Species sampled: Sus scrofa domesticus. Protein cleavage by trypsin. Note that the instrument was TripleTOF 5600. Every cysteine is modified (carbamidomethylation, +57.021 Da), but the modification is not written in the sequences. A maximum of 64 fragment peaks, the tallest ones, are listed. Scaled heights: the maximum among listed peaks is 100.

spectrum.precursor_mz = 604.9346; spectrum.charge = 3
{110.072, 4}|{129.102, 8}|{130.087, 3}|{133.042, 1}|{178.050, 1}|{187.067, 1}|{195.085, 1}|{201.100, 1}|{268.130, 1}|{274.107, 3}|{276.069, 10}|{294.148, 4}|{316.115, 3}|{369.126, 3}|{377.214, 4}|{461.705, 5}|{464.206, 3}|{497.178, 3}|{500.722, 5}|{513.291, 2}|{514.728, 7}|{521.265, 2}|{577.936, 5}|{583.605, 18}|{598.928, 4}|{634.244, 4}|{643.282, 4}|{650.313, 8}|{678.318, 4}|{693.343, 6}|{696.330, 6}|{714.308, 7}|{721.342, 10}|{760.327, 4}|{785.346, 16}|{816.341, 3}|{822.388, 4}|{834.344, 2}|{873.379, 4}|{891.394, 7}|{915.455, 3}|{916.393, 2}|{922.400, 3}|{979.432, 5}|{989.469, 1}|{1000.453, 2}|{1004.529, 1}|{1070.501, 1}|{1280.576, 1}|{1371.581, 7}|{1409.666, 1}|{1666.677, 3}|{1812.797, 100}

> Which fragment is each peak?
Imm-H (110.072), y1-H2O (129.102), y1-NH3 (130.087), a1 (133.042), b2 (276.069), y2 (294.148), y3-CH4SO (377.214), y8(2+) (461.705), b9(2+) (514.728), precursor-H2O(3+) (598.928), b5 (634.244), b12(2+) (643.282), y6-CH4SO (650.313), y13-H2O(2+) (696.330), y6 (714.308), b14(2+) (760.327), y7 (785.346), b7-H2O (816.341), b8-H2O (873.379), b8 (891.394), y8 (922.400), y9 (979.432), y12 (1280.576), b15 (1666.677)

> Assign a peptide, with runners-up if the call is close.
CDKETSLGHAEGSFM[+15.9949]K - near certain, 99%

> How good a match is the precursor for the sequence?
Error +0.1 ppm vs. calculated m/z 604.9346.

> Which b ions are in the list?
b2, b5, b8, b9, b12, b14 and b15.

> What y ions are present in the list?
y2, y6, y7, y8, y9 and y12.